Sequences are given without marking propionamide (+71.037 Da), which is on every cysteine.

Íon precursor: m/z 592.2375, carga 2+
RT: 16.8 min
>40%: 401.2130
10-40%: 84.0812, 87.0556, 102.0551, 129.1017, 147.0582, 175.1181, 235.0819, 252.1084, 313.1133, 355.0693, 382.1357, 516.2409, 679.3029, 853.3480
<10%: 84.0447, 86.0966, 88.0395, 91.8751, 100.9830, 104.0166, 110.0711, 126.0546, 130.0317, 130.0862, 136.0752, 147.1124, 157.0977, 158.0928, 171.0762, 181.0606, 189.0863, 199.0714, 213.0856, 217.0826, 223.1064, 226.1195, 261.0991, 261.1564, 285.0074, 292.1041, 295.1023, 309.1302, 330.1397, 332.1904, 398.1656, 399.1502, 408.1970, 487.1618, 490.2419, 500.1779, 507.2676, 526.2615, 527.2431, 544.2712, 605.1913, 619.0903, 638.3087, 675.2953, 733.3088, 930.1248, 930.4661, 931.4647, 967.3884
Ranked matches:
1) ESNCYDPER, almost certain, 99%
PTMs: only the fixed ones
Formula: C47H70N14O20S
Precursor mass error: -0.6 ppm
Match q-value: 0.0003
Protein: Clathrin heavy chain 1 (CLTC, Q00610)
Species: Homo sapiens
Explained peaks: y3 401.2130, y5 679.3029, y4 516.2409, y1 175.1181, y6 853.3480, imm. N 87.0556, a1 102.0551, b3-H2O 313.1133, a2 189.0863, b4-H2O 487.1618, y7 967.3884, b2-H2O 199.0714, imm. E-H2O 84.0447, imm. Y 136.0752, b2 217.0826, y1-NH3 158.0928, imm. D 88.0395, int. DP 213.0856
Another precursor seems to contribute: NHGVVMPDANK, charge 2, m/z 591.29; its peaks: y1 147.1124, b2 252.1084, y2 261.1564, b3 309.1302, y3 332.1904, b4 408.1970, b5 507.2676, y5 544.2712, b6 638.3087, y9 930.4661

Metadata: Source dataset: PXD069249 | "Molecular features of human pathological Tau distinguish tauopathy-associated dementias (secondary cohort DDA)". The origin of the sample is Homo sapiens. Pathological Tau was isolated from post-mortem brain tissue of people with different tauopathies to find disease-specific molecular features. This subset compares progressive supranuclear palsy, corticobasal degeneration and Pick's disease in one brain region (Brodmann area 39). The enzyme used for digestion was trypsin. Mass spectrometer: Q Exactive HF. Fragmentation method: HCD.